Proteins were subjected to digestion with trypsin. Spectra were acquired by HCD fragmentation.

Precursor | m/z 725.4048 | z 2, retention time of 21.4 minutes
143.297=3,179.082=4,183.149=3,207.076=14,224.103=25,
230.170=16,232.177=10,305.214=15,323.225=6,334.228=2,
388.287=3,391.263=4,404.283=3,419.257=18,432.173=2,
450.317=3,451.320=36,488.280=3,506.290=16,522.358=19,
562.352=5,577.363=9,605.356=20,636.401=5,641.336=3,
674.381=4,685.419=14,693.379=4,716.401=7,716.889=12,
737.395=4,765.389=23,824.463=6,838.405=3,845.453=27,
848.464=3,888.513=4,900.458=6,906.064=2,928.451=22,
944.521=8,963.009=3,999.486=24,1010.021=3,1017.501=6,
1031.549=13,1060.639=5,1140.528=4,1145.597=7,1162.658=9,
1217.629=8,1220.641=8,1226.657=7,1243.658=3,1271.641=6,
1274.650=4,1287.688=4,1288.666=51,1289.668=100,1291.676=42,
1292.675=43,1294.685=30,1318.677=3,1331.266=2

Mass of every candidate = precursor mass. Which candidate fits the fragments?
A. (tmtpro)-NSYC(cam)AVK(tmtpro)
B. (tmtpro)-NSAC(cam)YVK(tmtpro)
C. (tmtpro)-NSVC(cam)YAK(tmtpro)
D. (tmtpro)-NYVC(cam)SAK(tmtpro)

Select C ((tmtpro)-NSVC(cam)YAK(tmtpro)).

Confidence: 0.99
What each peak is: 305.214: intact tag, 391.263: a1, 419.257: b1, 451.320: y1, 488.280: b2-H2O, 506.290: b2, 522.358: y2, 577.363: a3, 605.356: b3, 685.419: y3, 716.401: precursor-H2O(2+), 716.889: precursor-NH3(2+), 737.395: a4, 765.389: b4, 845.453: y4, 900.458: a5, 928.451: b5, 944.521: y5, 999.486: b6, 1031.549: y6